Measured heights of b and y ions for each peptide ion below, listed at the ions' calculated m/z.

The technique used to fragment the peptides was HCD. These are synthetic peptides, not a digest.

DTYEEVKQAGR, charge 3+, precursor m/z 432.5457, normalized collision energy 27
175.119 2 y1
217.082 24 b2
232.140 3 y2
280.169 4 y5(2+)
303.178 6 y3
329.703 6 y6(2+)
394.225 7 y7(2+)
431.236 15 y4
458.746 36 y8(2+)
540.278 100 y9(2+)
559.331 12 y5
590.801 14 y10(2+)
658.399 8 y6
787.442 8 y7
916.485 2 y8

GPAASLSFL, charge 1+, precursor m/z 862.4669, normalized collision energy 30
226.119 100 b3
297.156 77 b4
384.188 72 b5
497.272 62 b6
584.304 46 b7
731.372 34 b8

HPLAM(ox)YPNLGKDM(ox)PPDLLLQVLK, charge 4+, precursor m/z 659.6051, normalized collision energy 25
147.113 20 y1
235.119 15 b2
260.197 20 y2
283.641 37 b5(2+)
359.265 7 y3
365.173 7 b6(2+)
419.240 12 b4
470.721 22 b8(2+)
487.324 20 y4
500.904 7 b13(3+)
527.263 12 b9(2+)
566.276 78 b5
568.358 78 y10(2+)
600.408 85 y5
603.948 22 b16(3+)
636.361 76 y17(3+)
641.643 20 b17(3+)
677.335 10 b12(2+)
690.715 10 y18(3+)
713.492 71 y6
729.339 100 b6
750.852 85 b13(2+)
791.947 46 y14(2+)
799.379 10 b14(2+)
826.576 32 y7
833.451 7 y22(3+)
848.489 41 y15(2+)
905.419 49 b16(2+)
905.511 27 y16(2+)
940.435 27 b8
941.603 15 y8
954.037 76 y17(2+)
961.961 32 b17(2+)
1018.503 17 b18(2+)
1038.656 22 y9
1135.708 15 y10

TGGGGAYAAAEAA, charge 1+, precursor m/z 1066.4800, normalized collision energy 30
401.178 50 b6
564.241 33 b7
635.278 100 b8
706.315 65 b9
777.353 61 b10
906.395 63 b11

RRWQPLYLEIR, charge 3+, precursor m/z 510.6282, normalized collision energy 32
157.108 4 b2(2+)
175.119 19 y1
250.148 2 b3(2+)
288.203 59 y2
313.210 1 b2
314.177 7 b4(2+)
347.200 1 y5(2+)
362.704 1 b5(2+)
417.246 6 y3
419.246 6 b6(2+)
452.269 2 y7(2+)
499.289 4 b3
500.777 13 b7(2+)
530.330 14 y4
557.319 17 b8(2+)
621.841 100 b9(2+)
678.383 7 b10(2+)
687.388 6 y10(2+)
693.393 29 y5
724.400 5 b5
806.477 7 y6
903.530 15 y7
1000.548 2 b7
1217.668 3 y9

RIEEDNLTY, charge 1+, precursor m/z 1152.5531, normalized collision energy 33
270.192 4 b2
399.235 11 b3
528.278 15 b4
643.305 100 b5
757.348 12 b6
870.432 4 b7
971.479 10 b8

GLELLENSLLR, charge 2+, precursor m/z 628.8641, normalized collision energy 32
171.113 60 b2
175.119 15 y1
288.203 10 y2
300.155 60 b3
401.287 5 y3
413.239 23 b4
422.748 2 y7(2+)
488.319 12 y4
526.324 5 b5
602.362 38 y5
731.405 100 y6
844.489 90 y7
957.573 46 y8
1086.615 19 y9

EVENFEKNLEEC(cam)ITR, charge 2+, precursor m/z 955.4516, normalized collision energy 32
175.119 16 y1
229.118 20 b2
276.167 13 y2
358.161 13 b3
389.251 7 y3
472.204 10 b4
549.281 27 y4
581.798 12 y9(2+)
619.272 12 b5
646.319 4 y10(2+)
678.324 34 y5
719.853 9 y11(2+)
748.315 3 b6
776.875 17 y12(2+)
807.367 45 y6
841.396 19 y13(2+)
876.410 2 b7
890.930 6 y14(2+)
920.451 46 y7
990.453 5 b8
1034.494 100 y8
1103.537 3 b9
1162.589 65 y9
1232.579 2 b10
1291.631 54 y10
1361.622 1 b11
1438.699 19 y11
1552.742 13 y12
1681.785 7 y13

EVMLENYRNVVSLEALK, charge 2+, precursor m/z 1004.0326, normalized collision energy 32
147.113 100 y1
229.118 73 b2
260.197 82 y2
331.234 90 y3
360.159 58 b3
460.277 47 y4
473.243 10 b4
573.361 11 y5
575.271 20 b9(2+)
602.285 13 b5
624.806 50 b10(2+)
660.393 48 y6
674.340 22 b11(2+)
703.394 15 y12(2+)
717.856 32 b12(2+)
759.461 16 y7
774.398 5 b13(2+)
824.457 5 y14(2+)
838.919 9 b14(2+)
879.392 5 b7
889.977 13 y15(2+)
939.511 11 y16(2+)
1035.493 13 b8
1128.674 8 y10
1149.536 15 b9
1248.604 34 b10
1291.737 7 y11
1347.673 70 b11
1405.780 10 y12
1434.705 30 b12
1534.822 15 y13
1547.789 26 b13
1647.906 10 y14
1676.831 61 b14
1747.868 35 b15
1778.947 5 y15
1860.952 23 b16

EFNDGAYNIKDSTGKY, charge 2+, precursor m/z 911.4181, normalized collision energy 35
182.081 10 y1
277.118 54 b2
310.176 64 y2
367.198 54 y3
391.161 6 b3
468.245 27 y4
506.188 8 b4
513.267 5 y9(2+)
555.277 56 y5
563.210 6 b5
594.798 9 y10(2+)
630.317 8 y11(2+)
658.828 13 y12(2+)
670.304 66 y6
716.341 13 y13(2+)
773.363 10 y14(2+)
797.310 4 b7
798.399 100 y7
846.897 5 y15(2+)
911.483 41 y8
1024.437 6 b9
1025.526 54 y9
1188.589 53 y10
1259.627 17 y11
1267.559 5 b11
1316.648 36 y12
1431.675 20 y13
1545.718 12 y14